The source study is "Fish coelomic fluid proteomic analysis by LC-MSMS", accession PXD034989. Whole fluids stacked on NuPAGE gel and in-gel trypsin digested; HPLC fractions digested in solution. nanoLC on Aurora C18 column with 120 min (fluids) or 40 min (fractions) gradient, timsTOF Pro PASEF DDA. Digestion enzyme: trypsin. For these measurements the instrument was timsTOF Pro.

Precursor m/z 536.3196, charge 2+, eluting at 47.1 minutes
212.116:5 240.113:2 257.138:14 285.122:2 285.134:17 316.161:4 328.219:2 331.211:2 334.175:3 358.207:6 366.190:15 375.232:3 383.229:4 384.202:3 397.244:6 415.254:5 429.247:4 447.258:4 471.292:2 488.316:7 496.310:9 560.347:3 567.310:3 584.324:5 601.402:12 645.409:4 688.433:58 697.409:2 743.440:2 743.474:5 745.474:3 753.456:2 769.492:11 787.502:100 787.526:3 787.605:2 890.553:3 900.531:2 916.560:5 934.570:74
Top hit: HFVSLLTVR - 99%
Mods: none; Molecular formula: C50H82N14O12; Calculated monoisotopic mass: 1070.6237 Da; Precursor error: +0.9 ppm; Share of listed intensity explained: 81%; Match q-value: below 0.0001; Measured neutral mass: 1070.625 Da; Order taken from the database: T7-R9
Marked peaks: 787.502: y7, 934.570: y8, 688.433: y6, 285.134: b2, 366.190: b3-H2O, 257.138: a2, 601.402: y5, 769.492: y7-H2O, 488.316: y4, 358.207: y3-NH3, 415.254: int(SLLT), 916.560: y8-H2O, 447.258: int(FVSL), 334.175: int(FVS), 384.202: b3, 375.232: y3, 471.292: y4-NH3, 328.219: int(LLT)